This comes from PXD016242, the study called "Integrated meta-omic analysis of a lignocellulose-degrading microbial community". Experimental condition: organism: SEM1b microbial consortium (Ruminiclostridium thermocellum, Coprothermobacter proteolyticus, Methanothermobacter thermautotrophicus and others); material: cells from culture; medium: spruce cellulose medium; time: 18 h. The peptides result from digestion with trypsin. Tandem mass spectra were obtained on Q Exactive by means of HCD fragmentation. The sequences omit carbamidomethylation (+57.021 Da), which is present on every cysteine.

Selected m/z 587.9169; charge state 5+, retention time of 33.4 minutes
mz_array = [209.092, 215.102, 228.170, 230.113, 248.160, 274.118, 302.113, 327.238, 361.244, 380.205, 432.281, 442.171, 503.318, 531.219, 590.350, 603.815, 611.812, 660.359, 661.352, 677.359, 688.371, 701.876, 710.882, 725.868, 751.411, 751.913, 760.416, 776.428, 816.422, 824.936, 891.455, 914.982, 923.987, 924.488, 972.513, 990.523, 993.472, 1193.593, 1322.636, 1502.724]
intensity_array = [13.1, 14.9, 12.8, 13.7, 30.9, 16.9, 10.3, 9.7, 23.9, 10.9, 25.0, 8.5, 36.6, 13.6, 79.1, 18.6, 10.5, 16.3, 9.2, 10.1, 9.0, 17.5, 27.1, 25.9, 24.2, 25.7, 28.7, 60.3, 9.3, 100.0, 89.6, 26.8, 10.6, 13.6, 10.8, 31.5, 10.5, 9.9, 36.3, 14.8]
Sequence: VVKPFTDANPHITVEPTVVDWSAALTK
Certainty: secure
Mods: none; Formula: C135H211N33O40; Calculated monoisotopic mass: 2934.5491 Da; Precursor mass error: -0.3 ppm; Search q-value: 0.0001; Species: Acetivibrio thermocellus
Peaks accounted for: 824.94 [b15^2] | 891.46 [y8] | 590.35 [y6] | 776.43 [y7] | 503.32 [y5] | 990.52 [y9] | 248.16 [y2] | 760.42 [b14^2] | 710.88 [b13^2] | 914.98 [b17-H2O^2] | 751.91 [b14-H2O^2 isotope] | 432.28 [y4] | 751.41 [b14-H2O^2] | 361.24 [y3] | 603.82 [b11^2] | 701.88 [b13-H2O^2] | 274.12 [internal WS] | 660.36 [b12^2] | 215.10 [internal VD] | 230.11 [internal SAA] | 924.49 [b17^2 isotope] | 228.17 [internal VK] | 380.21 [y7-NH3^2] | 972.51 [b9] | 923.99 [b17^2] | 302.11 [internal DW] | 677.36 [internal PHITVE] | 327.24 [b3] | 816.42 [b15-NH3^2]